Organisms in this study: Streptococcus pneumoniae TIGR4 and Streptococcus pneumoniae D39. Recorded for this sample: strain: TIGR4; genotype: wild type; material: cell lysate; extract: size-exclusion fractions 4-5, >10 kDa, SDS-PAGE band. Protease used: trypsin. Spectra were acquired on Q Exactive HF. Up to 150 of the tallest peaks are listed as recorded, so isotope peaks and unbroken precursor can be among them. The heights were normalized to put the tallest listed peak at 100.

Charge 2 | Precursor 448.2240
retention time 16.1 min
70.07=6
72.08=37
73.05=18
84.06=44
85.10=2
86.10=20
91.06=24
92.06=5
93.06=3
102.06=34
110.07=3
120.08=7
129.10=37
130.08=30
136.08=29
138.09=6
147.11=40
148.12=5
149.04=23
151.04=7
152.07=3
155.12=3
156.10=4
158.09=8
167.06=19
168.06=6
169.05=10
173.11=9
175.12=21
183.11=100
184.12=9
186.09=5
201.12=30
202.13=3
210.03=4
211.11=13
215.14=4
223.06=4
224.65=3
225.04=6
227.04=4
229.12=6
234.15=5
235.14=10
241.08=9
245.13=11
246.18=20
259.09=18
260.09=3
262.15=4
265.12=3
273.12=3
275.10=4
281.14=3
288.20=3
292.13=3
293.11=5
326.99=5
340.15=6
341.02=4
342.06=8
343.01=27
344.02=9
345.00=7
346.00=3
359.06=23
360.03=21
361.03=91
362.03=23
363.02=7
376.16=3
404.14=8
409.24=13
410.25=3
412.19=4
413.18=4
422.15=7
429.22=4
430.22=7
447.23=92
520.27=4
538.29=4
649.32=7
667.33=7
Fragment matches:
  147.11 y1
  246.18 y2
  409.24 y3
  538.29 y4
  667.33 y5
  229.12 b2
  520.27 y4-H2O
  649.32 y5-H2O
  211.11 b2-H2O
  340.15 b3-H2O
  102.06 a1
  201.12 a2
  72.08 imm. V
  136.08 imm. Y
  148.12 y1 iso1
  202.13 a2 iso1
  410.25 y3 iso1
Suggested sequence: EVEEYVK (prob. 0.99)
Mods: none
Molecular formula: C40H62N8O15
Explained intensity: 23%
Bonds covered: 5 of 6
Protein: Choline binding protein A (cbpA, A0A0H2US50)
Order not shown by the fragments: E1-V2